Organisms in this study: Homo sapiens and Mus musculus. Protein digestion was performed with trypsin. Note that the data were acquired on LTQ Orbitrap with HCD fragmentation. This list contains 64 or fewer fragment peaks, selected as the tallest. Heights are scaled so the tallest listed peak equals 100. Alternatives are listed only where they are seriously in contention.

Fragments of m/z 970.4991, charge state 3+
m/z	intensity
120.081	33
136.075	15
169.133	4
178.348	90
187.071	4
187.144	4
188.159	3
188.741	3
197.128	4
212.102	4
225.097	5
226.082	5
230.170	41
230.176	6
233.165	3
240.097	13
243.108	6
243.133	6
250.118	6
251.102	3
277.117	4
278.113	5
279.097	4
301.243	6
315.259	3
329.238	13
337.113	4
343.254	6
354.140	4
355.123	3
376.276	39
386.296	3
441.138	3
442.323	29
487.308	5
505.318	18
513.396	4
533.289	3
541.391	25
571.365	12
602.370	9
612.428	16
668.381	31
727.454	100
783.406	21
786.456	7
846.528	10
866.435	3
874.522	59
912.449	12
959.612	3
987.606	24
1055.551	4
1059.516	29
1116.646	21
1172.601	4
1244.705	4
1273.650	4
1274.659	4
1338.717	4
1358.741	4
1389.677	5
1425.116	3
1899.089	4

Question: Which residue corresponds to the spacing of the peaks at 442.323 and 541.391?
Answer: The residue mass of valine (V) is 99.068, which matches the gap of 99.068.

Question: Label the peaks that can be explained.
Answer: 376.276 y1, 505.318 y2, 668.381 y3, 783.406 y4, 912.449 y5, 1059.516 y6, 1172.601 y7, 1273.650 y8, 329.238 b1, 442.323 b2, 541.391 b3, 612.428 b4, 727.454 b5, 874.522 b6, 987.606 b7, 1116.646 b8, 1244.705 b9, 1358.741 b10, 487.308 y2-18, 301.243 a1, 513.396 a3, 846.528 a6, 959.612 a7, 187.071 int AD, 243.108 int QN, 243.133 int LE, 250.118 int NY-28, 251.102 int YD-28, 277.117 int FE, 278.113 int NY, 279.097 int YD, 120.081 F immonium, 136.075 Y immonium, 230.170 intact tag, 1274.659 y8+i

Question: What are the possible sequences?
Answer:
* [TMT6plex]-VLVADFLEQNYDTIFEDYEK[TMT6plex], 99%